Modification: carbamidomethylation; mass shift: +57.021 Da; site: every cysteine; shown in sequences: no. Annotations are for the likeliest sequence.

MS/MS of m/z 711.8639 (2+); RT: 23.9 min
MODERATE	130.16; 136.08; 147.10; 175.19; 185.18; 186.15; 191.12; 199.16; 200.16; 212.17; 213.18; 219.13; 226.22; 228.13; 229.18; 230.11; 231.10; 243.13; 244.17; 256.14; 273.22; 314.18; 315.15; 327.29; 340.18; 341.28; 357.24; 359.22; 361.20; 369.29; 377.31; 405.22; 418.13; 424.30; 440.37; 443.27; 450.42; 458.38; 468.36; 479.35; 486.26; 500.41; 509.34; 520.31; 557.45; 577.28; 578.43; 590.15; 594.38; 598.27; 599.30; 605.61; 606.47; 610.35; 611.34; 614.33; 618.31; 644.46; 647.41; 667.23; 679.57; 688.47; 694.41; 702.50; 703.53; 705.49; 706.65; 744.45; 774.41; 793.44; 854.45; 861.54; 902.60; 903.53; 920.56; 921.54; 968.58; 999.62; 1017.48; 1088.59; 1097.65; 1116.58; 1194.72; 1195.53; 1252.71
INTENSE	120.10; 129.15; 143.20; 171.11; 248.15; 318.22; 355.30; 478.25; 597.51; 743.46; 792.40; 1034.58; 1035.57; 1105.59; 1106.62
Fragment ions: 120.10 = F immonium, 129.15 = y1-H2O, 143.20 = a2, 147.10 = y1, 171.11 = b2, 231.10 = y2-NH3, 248.15 = y2, 318.22 = b3, 359.22 = y3-H2O, 361.20 = a4, 377.31 = y3, 478.25 = y4, 479.35 = y4 13C, 486.26 = b5-NH3, 577.28 = y5, 578.43 = y5 13C, 614.33 = b6-NH3, 705.49 = y6, 774.41 = y7-H2O, 792.40 = y7, 793.44 = y7 13C, 920.56 = y8, 921.54 = y8 13C, 1017.48 = y9-NH3, 1034.58 = y9, 1035.57 = y9 13C, 1105.59 = y10, 1106.62 = y10 13C, 1252.71 = y11
Call: VAFANQSQVTETK - 99%
PTMs: none | Chemical formula: C61H99N17O22 | Error: -1.3 ppm | Explained intensity: 43% | Bond coverage: 11 of 12 | From protein: C2 domain-containing protein (A0A913YG55) | Location: 910-922 | Neutral mass: 1421.713 Da | Residues whose order the peaks leave open: V1-A2

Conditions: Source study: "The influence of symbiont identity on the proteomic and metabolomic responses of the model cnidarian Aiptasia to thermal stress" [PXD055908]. The sample was obtained from Exaiptasia diaphana. Conditions of this sample: material: host tissue fraction (symbionts removed). Peptides were generated by digestion with trypsin. Note that the data were acquired on Orbitrap Fusion Lumos with HCD fragmentation. Fragment tolerance: 0.5 m/z.